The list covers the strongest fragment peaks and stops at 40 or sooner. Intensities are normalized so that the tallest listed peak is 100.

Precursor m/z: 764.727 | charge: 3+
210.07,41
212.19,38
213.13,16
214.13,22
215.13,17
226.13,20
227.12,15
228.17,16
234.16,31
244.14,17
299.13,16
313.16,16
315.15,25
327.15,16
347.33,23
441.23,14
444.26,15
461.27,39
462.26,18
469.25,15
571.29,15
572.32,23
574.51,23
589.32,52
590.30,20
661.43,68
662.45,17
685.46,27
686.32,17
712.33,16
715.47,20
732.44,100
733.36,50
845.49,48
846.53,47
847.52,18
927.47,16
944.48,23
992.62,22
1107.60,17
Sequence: MSNKQPNSGIENFLASLNISK (0.99)
Elemental formula: C98H162N28O33S; Theoretical neutral mass: 2291.1580 Da; Bond coverage: 9 of 20; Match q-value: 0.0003; Stretches of unproven order: M1-Q5, P6-G9, I10-N12, L17-N18, S20-K21
Annotated peaks:
234.16	y2
315.15	b3-H2O
347.33	y3
461.27	y4 or b4
571.29	b5-H2O
572.32	b5-NH3
574.51	y5
589.32	b5
590.30	b5 isotope
661.43	y6
662.45	y6 isotope
715.47	y7-NH3 or b13-H2O 2+
732.44	y7
733.36	y7 isotope
845.49	y8
927.47	b9-NH3
944.48	b9
992.62	y9

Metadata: The sample is from Homo sapiens. The study maps protein-protein interactions of 100 high-confidence autism risk genes and of patient-derived missense variants by affinity purification-mass spectrometry in HEK293T cells, with follow-up in Xenopus and human forebrain organoids. Protein abundance was also measured after knockdown in neural progenitor cells. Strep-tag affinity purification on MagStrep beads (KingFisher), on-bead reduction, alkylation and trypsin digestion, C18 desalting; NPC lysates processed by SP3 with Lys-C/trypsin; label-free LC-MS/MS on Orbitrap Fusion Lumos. The sample: method: Orbitrap Fusion Lumos, label-free. The peptides result from digestion with trypsin. Fragmentation was carried out by HCD. Low-resolution MS/MS; allow 0.5 m/z on fragment masses.